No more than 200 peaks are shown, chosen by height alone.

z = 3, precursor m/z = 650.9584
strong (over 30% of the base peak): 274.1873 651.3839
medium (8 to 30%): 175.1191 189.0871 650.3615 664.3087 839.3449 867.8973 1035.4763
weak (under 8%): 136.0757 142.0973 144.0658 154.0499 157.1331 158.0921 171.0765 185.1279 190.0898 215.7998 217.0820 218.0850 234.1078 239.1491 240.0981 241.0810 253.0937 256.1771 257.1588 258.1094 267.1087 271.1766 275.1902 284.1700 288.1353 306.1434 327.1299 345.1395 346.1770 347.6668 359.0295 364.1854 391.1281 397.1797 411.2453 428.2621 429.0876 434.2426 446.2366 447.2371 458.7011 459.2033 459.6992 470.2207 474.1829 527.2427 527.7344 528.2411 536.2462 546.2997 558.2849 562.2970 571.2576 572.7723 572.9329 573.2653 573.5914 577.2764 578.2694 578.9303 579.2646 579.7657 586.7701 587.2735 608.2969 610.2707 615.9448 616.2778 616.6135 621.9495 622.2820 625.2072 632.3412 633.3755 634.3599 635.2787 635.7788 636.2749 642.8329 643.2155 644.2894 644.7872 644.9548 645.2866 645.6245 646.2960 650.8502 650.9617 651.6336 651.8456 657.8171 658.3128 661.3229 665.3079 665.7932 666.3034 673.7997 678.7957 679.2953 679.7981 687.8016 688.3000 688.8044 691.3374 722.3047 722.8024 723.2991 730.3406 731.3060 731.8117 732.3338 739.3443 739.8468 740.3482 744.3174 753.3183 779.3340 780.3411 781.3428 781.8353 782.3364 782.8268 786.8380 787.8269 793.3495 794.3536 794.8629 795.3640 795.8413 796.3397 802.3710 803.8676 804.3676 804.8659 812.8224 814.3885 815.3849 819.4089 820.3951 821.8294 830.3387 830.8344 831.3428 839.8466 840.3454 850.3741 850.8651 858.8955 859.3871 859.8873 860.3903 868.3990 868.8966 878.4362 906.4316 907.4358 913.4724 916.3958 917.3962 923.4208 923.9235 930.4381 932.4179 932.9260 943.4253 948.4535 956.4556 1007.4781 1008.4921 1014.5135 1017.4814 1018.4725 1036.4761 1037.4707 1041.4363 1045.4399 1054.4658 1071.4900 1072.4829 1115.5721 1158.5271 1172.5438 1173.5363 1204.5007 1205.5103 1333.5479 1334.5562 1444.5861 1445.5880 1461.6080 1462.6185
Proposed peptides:
1. SEQEYRIEHDSMGDVR | very high, 99%
PTMs: none
Formula: C79H123N25O31S
Calculated monoisotopic mass: 1949.8538 Da
Precursor mass error: -0.2 ppm
Share of listed intensity explained: 56%
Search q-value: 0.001
Source protein: Fumarate hydratase class II (fumC, Q0RCP9)
Location: 19-34
Observed mass: 1949.853 Da
Specificity: one end was not made by the enzyme
Ion assignments: 136.0757 = Imm-Y, 158.0921 = y(1)-NH3, 175.1191 = y(1), 189.0871 = a(2), 190.0898 = a(2) isotope, 217.0820 = b(2), 218.0850 = b(2) isotope, 240.0981 = internal-EQ-H2O, 253.0937 = internal-HD, 256.1771 = y(2)-H2O, 257.1588 = y(2)-NH3, 258.1094 = internal-EQ, 267.1087 = internal-EH, 274.1873 = y(2), 275.1902 = y(2) isotope, 327.1299 = b(3)-H2O, 345.1395 = b(3), 391.1281 = internal-DSMG, 397.1797 = b(6)++, 446.2366 = y(4), 447.2371 = y(4) isotope, 458.7011 = y(8)++, 459.2033 = y(8)++ isotope, 474.1829 = b(4), 536.2462 = y(13)+++, 562.2970 = internal-EYRI, 577.2764 = y(5), 578.9303 = y(14)+++, 579.2646 = y(14)+++ isotope, 586.7701 = b(9)++, 587.2735 = b(9)++ isotope, 621.9495 = y(15)+++, 622.2820 = y(15)+++ isotope, 635.2787 = b(10)-H2O++, 644.2894 = b(10)++, 644.7872 = b(10)++ isotope, 644.9548 = parent-H2O+++, 645.2866 = b(10)++ 2nd isotope, 650.9617 = parent+++, 657.8171 = y(11)++, 658.3128 = y(11)++ isotope, 664.3087 = y(6), 665.3079 = y(6) isotope, 678.7957 = b(11)-H2O++, 679.2953 = b(11)-H2O++ isotope, 679.7981 = b(11)-H2O++ 2nd isotope, 687.8016 = b(11)++, 688.3000 = b(11)++ isotope, 688.8044 = b(11)++ 2nd isotope, 730.3406 = y(12)-H2O++, 739.3443 = y(12)++, 739.8468 = y(12)++ isotope, 740.3482 = y(12)++ 2nd isotope, 744.3174 = b(12)-H2O++, 753.3183 = b(12)++, 779.3340 = y(7), 780.3411 = y(7) isotope, 781.3428 = y(7) 2nd isotope, 781.8353 = b(13)++, 782.3364 = b(13)++ isotope, 793.3495 = b(6), 794.3536 = b(6) isotope, 794.8629 = y(13)-H2O++, 795.3640 = y(13)-H2O++ isotope, 803.8676 = y(13)++, 804.3676 = y(13)++ isotope, 804.8659 = y(13)++ 2nd isotope, 830.3387 = b(14)-H2O++, 830.8344 = b(14)-NH3++, 831.3428 = b(14)-NH3++ isotope, 839.3449 = b(14)++, 839.8466 = b(14)++ isotope, 840.3454 = b(14)++ 2nd isotope, 858.8955 = y(14)-H2O++, 859.3871 = y(14)-NH3++, 859.8873 = y(14)-NH3++ isotope, 860.3903 = y(14)-NH3++ 2nd isotope, 867.8973 = y(14)++, 868.3990 = y(14)++ isotope, 868.8966 = y(14)++ 2nd isotope, 878.4362 = a(7), 906.4316 = b(7), 907.4358 = b(7) isotope, 916.3958 = y(8), 917.3962 = y(8) isotope, 923.4208 = y(15)-H2O++, 923.9235 = y(15)-H2O++ isotope, 932.4179 = y(15)++, 932.9260 = y(15)++ isotope, 1007.4781 = a(8), 1035.4763 = b(8), 1036.4761 = b(8) isotope, 1037.4707 = b(8) 2nd isotope, 1045.4399 = y(9), 1158.5271 = y(10), 1172.5438 = b(9)

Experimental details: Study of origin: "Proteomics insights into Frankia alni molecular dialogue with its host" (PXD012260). The sample comes from Frankia alni ACN14a. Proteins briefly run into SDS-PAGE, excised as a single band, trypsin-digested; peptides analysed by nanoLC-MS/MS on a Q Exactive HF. For digestion, trypsin was used.